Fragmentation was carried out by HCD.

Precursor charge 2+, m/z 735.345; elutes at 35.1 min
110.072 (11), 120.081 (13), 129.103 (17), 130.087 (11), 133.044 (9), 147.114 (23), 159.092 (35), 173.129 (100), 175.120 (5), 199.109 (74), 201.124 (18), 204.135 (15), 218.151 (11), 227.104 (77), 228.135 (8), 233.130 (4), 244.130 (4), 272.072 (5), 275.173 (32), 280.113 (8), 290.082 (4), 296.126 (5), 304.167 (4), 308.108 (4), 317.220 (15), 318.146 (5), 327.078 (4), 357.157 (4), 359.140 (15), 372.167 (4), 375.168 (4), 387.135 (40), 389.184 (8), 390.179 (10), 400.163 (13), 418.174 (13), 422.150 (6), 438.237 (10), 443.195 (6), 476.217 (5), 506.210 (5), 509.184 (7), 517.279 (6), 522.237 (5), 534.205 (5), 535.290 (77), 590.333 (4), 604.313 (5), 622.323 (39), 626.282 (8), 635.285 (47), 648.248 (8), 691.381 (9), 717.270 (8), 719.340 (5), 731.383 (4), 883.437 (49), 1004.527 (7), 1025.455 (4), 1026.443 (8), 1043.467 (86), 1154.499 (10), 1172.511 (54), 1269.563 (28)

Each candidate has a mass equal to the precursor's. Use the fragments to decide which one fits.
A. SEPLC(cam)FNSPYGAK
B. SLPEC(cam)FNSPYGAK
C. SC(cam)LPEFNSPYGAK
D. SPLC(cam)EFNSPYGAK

Best fit: B
Number of matched b and y ions: 9 for A, 13 for B, 7 for C and 8 for D.

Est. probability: 99%
Peak identities: a2 = 173.129; y9 = 1043.467; y5 = 535.290; int PE = 227.104; int PE-28 = 199.109; y10 = 1172.511; y8 = 883.437; y11^2 = 635.285; int PEC(cam) = 387.135; y6 = 622.323; y3 = 275.173; y11 = 1269.563; y1 = 147.114; b2 = 201.124; y1-18 = 129.103; F immonium = 120.081; y1-17 = 130.087; y2 = 218.151; y4 = 438.237; y10-18 = 1154.499; C(cam) immonium = 133.044; int C(cam)F-28 = 280.113; int PYGA = 389.184; y11-18^2 = 626.282; int PEC(cam)FN = 648.248; y9-17 = 1026.443; int C(cam)FNS = 509.184; int C(cam)FN = 422.150; y7-17 = 719.340; int PEC(cam)F = 534.205; y9^2 = 522.237; y6-18 = 604.313; int PYG = 318.146; int EC(cam)-18 = 272.072; int EC(cam) = 290.082; int C(cam)F = 308.108; y9-18 = 1025.455